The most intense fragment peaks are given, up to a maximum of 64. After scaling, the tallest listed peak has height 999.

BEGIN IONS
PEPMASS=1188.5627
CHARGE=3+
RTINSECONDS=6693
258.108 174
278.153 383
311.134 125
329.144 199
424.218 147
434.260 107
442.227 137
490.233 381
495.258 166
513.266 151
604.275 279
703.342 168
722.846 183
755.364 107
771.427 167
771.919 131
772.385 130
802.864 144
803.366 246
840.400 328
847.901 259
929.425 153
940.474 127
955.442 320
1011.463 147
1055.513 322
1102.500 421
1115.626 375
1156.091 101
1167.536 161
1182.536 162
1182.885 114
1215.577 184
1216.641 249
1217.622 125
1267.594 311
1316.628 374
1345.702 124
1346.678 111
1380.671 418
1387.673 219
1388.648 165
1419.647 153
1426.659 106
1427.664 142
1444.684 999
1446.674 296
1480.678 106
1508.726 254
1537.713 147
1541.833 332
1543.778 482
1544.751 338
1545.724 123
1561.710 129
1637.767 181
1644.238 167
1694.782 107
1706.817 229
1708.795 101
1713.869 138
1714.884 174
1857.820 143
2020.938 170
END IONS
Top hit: EGAALAVDGRDPDIQEGYYVGATIFDHVNPDMK
Estimated confidence: confident, 99%
Mods: none
Formula: C156H235N41O53S
Theoretical neutral mass: 3562.6675 Da
Matched intensity: 69%
Backbone bonds with an ion: 24 of 32
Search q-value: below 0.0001
Measured neutral mass: 3562.666 Da
Residues the ladder does not order: E1-A3, V7-R10, P12-D13, P30-D31, M32-K33
Explained peaks: b3 (258.108), y2 (278.153), b4-H2O (311.134), b4 (329.144), b5-H2O (424.218), b5 (442.227), y4 (490.233), b6-H2O (495.258), b6 (513.266), y5 (604.275), y6 (703.342), y13++ (722.846), y14++ (772.385), y7 (840.400), b17++ (847.901), b18++ (929.425), b10 (940.474), y8 (955.442), b11 (1055.513), y9 (1102.500), parent-H2O+++ (1182.536), parent-NH3+++ (1182.885), y10 (1215.577), b13 (1267.594), y11 (1316.628), b14 (1380.671), y12 (1387.673), y13-H2O (1426.659), y13-NH3 (1427.664), y13 (1444.684), b28++ (1480.678), b15 (1508.726), b29++ (1537.713), y14 (1543.778), y28++ (1561.710), b16 (1637.767), b17 (1694.782), y15 (1706.817), y32-H2O++ (1708.795), b19 (2020.938)

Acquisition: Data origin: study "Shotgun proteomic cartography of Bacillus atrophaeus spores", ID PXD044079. Biological source: Bacillus atrophaeus ATCC 9372. The sample: strain: ATCC 9372; material: spores; extract: SDS-PAGE single band, trypsin digest. For digestion, trypsin was used. Instrument: Q Exactive HF.